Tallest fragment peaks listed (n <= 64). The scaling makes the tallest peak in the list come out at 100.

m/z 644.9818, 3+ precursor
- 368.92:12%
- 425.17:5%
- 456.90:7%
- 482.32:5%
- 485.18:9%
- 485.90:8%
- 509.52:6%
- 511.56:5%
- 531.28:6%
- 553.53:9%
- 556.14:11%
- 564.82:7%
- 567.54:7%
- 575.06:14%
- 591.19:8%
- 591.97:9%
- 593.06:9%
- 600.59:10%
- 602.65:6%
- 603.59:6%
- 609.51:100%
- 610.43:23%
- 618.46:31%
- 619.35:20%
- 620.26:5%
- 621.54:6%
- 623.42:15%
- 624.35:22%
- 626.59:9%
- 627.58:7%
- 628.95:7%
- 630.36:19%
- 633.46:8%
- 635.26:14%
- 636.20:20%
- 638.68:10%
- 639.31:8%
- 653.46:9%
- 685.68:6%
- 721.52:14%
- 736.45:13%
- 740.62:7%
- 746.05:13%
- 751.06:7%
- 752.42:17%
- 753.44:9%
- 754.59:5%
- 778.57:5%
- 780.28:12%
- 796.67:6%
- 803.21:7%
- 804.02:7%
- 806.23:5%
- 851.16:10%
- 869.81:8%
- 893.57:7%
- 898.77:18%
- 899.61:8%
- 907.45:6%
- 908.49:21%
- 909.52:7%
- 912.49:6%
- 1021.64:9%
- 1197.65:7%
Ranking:
1. HGFTPLVC[Carbamidomethyl]IGDSMQDKK	0.99
PTMs: carbamidomethylation on C8
Molecular formula: C83H133N23O26S2
Calculated monoisotopic mass: 1931.9234 Da
Precursor mass error: +0.1 ppm
Bonds covered: 9 of 16
Measured neutral mass: 1931.924 Da
Annotated peaks:
368.92,y6^2+
425.17,b4-H2O
456.90,b8^2+
511.56,y9^2+
653.46,b6
736.45,y6
746.05,y13^2+
752.42,b7
753.44,b7 M+1
796.67,y14^2+
869.81,y15^2+
898.77,y16^2+
908.49,y8
909.52,y8 M+1
912.49,b8
1021.64,y9
1197.65,b11

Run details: The origin of the sample is Eubacterium limosum. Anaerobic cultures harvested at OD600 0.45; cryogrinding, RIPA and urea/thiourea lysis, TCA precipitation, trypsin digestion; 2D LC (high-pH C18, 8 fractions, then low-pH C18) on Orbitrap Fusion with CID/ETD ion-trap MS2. Recorded for this sample: strain: ATCC 8486; material: cells; medium: defined medium with 50 mM proline betaine; treatment: growth substrate proline betaine. The digestion used trypsin. Instrument of acquisition: Orbitrap Fusion. Fragment m/z values are accurate only to about 0.5.